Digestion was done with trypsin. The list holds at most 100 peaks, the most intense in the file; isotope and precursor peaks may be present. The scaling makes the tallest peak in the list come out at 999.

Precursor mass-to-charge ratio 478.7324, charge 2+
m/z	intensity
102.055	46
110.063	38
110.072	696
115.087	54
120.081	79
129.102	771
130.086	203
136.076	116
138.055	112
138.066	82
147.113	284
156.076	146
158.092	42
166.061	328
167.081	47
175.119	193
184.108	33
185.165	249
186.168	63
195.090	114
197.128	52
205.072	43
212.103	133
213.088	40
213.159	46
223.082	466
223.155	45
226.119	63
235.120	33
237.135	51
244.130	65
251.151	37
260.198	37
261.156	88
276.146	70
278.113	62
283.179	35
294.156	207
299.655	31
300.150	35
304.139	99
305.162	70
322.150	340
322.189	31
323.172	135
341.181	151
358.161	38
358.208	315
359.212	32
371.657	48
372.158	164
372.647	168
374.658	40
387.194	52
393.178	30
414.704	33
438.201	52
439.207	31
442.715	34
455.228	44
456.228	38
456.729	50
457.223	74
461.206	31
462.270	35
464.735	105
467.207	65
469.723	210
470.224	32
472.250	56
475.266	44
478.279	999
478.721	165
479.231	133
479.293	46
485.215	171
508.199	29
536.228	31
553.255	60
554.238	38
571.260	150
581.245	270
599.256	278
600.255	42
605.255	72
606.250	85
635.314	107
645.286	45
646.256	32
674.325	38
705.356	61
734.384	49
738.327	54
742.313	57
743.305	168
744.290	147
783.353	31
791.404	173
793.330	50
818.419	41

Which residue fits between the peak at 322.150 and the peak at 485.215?
Spacing 163.065 -> tyrosine (Y), residue mass 163.063.

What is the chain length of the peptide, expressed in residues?
It has 8 residues.

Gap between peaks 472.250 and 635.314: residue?
Measured gap 163.064 versus residue mass 163.063: a match to tyrosine (Y).

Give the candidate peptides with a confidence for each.
- (+27.99)-HGVYNPNK (high, 90%)

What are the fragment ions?
129.102	y1-18
110.072	H immonium
223.082	b2
322.150	b3
166.061	b1
358.208	y3
147.113	y1
599.256	b5
581.245	b5-18
469.723	p-18^2+
294.156	a3
130.086	y1-17
791.404	y7
485.215	b4
341.181	y3-17
571.260	a5
212.103	internal NP
136.076	Y immonium
195.090	a2
635.314	y5
304.139	b3-18
261.156	y2
138.066	a1
244.130	y2-17
467.207	b4-18
278.113	internal YN
472.250	y4
793.330	b7-17
734.384	y6
455.228	y4-17
205.072	b2-18
600.255	b5 13C
184.108	internal NP-28
359.212	y3 13C
470.224	p-18^2+ 13C